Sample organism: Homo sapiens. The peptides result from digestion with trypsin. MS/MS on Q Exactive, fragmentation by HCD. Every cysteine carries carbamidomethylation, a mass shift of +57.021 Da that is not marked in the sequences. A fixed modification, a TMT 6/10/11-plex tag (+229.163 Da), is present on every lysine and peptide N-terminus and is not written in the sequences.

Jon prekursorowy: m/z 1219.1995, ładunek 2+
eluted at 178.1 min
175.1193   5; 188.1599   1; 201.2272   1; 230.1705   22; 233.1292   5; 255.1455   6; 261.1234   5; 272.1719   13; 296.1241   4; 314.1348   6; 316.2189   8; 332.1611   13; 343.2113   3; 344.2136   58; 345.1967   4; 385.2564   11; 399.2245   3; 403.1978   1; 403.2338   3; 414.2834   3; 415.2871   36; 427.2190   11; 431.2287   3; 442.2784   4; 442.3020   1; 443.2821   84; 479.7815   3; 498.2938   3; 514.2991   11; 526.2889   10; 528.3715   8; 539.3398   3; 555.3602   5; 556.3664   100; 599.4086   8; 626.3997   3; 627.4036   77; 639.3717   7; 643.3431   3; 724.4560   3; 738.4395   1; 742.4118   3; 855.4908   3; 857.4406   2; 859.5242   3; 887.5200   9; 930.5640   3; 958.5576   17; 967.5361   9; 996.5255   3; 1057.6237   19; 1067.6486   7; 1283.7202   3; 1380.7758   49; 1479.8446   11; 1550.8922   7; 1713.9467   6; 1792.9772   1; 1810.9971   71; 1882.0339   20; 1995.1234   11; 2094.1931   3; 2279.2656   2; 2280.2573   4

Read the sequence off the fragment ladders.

Precursor m/z = 1219.1995, charge = 2+, neutral mass = 2436.384 Da.

y-ion ladder, read starting at the C-terminus, from H2O plus a proton (19.018):
y1 175.1193: +156.1015 = R
y2 272.1719: +97.0526 = P
y3 385.2564: +113.0845 = L/I
y4 514.2991: +129.0427 = E
y5 643.3431: +129.0440 = E
y6 742.4118: +99.0687 = V
y7 855.4908: +113.0790 = L/I
y9 1067.6486: +212.1578 = a gap (could be L/I + V, in either order)
y11 1283.7202: +216.0716 = a gap (could be D + T, or E + S, in either order)
y12 1380.7758: +97.0556 = P
y13 1479.8446: +99.0688 = V
y14 1550.8922: +71.0476 = A
y15 1713.9467: +163.0545 = Y
y16 1810.9971: +97.0504 = P
y17 1882.0339: +71.0368 = A
y18 1995.1234: +113.0895 = L/I
y19 2094.1931: +99.0697 = V
From the last y ion to the whole peptide (MH+): 343.20 = N with the terminal +229.16

b series | from N-terminus | start H+ (1.007):
b1 344.2136: +343.2063 = N with the terminal +229.16
b2 443.2821: +99.0685 = V
b3 556.3664: +113.0843 = L/I
b4 627.4036: +71.0372 = A
b5 724.4560: +97.0524 = P
b6 887.5200: +163.0640 = Y
b7 958.5576: +71.0376 = A
b8 1057.6237: +99.0661 = V

Combined: NVLAPYAVP[gap 216.0716][gap 212.1578]LVEELPR. These steps give only the mass of each gap. Any L could be I.

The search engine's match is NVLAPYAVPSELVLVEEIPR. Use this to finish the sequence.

SE accounts for the 216.0716 gap (calc. 216.075).
LV accounts for the 212.1578 gap (calc. 212.152).
The whole peptide comes to 2436.383 Da, against 2436.384 measured.

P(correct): 0.99
Annotated peaks: y1 (175.1193) | whole tag (230.1705) | int PY-CO (233.1292) | y2-NH3 (255.1455) | int PY (261.1234) | y2 (272.1719) | int PSE-H2O (296.1241) | int PSE (314.1348) | a1 (316.2189) | int APY (332.1611) | b1 (344.2136) | y3 (385.2564) | int APYA (403.1978) | a2 (415.2871) | int PSEL (427.2190) | int PYAV (431.2287) | b2 (443.2821) | y4 (514.2991) | int PSELV (526.2889) | a3 (528.3715) | b3-NH3 (539.3398) | b3 (556.3664) | a4 (599.4086) | b4 (627.4036) | int PSELVL (639.3717) | y5 (643.3431) | b5 (724.4560) | y6 (742.4118) | y7 (855.4908) | a6 (859.5242) | b6 (887.5200) | a7 (930.5640) | b7 (958.5576) | b8 (1057.6237) | y9 (1067.6486) | y11 (1283.7202) | y12 (1380.7758) | y13 (1479.8446) | y14 (1550.8922) | y15 (1713.9467) | y16-H2O (1792.9772) | y16 (1810.9971) | y17 (1882.0339) | y18 (1995.1234) | y19 (2094.1931)